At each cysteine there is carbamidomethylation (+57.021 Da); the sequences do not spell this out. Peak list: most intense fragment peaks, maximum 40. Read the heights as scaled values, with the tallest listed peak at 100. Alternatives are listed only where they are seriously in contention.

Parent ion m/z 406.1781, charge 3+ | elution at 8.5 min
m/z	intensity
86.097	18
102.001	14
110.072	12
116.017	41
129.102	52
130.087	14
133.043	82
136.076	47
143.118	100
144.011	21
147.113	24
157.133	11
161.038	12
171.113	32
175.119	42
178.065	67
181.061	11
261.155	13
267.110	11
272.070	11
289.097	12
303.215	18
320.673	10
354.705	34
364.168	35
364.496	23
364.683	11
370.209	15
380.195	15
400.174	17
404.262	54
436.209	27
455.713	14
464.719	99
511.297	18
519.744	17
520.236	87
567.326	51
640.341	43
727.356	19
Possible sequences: {"CQGGSCYTKR": 0.99}
Calculated monoisotopic mass: 1215.5125 Da | Precursor error: -0.0 ppm | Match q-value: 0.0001 | Protein: Calcium-activated chloride channel regulator 1 (CLCA1, A8K7I4) | Organism: Homo sapiens | Residues whose order the peaks leave open: C1-Q2, G4-S5
Interpreted peaks: 175.119 y1+ +R, 303.215 y2+ +K, 404.262 y3+ +T, 567.326 y4+ +Y, 727.356 y5+ +C, 436.209 y7++ +GS, 464.719 y8++ +G, 289.097 b2+ +CQ, 455.713 y8-H2O++, 519.744 y9-H2O++, 520.236 y9-NH3++, 272.070 b2-NH3+, 133.043 a1+, 400.174 prec-H2O+++, 136.076 immonium Y

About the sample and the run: Peptides were generated by digestion with trypsin.